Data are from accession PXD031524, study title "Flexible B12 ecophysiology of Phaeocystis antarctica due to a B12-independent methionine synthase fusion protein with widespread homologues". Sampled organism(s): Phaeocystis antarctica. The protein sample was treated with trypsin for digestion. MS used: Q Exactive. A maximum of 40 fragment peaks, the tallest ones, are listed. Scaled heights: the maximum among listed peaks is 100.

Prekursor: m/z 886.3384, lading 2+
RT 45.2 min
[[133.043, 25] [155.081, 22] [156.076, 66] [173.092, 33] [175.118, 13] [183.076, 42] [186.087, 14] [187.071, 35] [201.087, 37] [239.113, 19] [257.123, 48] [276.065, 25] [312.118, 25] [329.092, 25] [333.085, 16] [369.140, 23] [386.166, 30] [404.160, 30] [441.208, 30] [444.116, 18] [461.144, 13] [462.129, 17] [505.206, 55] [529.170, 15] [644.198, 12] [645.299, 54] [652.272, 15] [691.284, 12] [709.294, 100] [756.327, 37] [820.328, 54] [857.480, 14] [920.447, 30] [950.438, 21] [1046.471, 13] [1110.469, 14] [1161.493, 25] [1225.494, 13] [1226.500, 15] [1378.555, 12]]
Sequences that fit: {"EAEGC[Carbamidomethyl]DC[Carbamidomethyl]LQGFTM[Oxidation]TH": "99%"}
Modifications: carbamidomethylation on C5, carbamidomethylation on C7 and oxidation on M13
Theoretical neutral mass: 1770.6648 Da
Mass error: -1.4 ppm
Matched intensity: 82%
Bonds covered: 10 of 14
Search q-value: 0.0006
Source protein: Tubulin beta chain (PANT1444_LOCUS3371, A0A7S0E3J5)
Location: 123-137
Protein's organism: Phaeocystis antarctica
Precursor neutral mass: 1770.662 Da
Stretches of unproven order: E1-A2, E3-C5, L8-Q9
Marked peaks:
y1: 156.08
y2: 257.12
y3: 404.16
y4: 505.21
y5: 652.27
y6: 709.29
y8: 950.44
y9: 1110.47
y10: 1225.49
b2: 201.09
y2-18: 239.11
y4-64: 441.21
y6-64: 645.30
y6-18: 691.28
y7-17: 820.33
y9-64: 1046.47
y10-64: 1161.49
y12-64: 1378.56
b2-18: 183.08
b3-18: 312.12
b4-18: 369.14
b5-18: 529.17
b6-18: 644.20
a2: 173.09
internal QG: 186.09
internal EG: 187.07
internal C[Carbamidomethyl]D: 276.07
internal GC[Carbamidomethyl]D: 333.09
internal EGC[Carbamidomethyl]D: 462.13
imm C(cam): 133.04
y10 M+1: 1226.50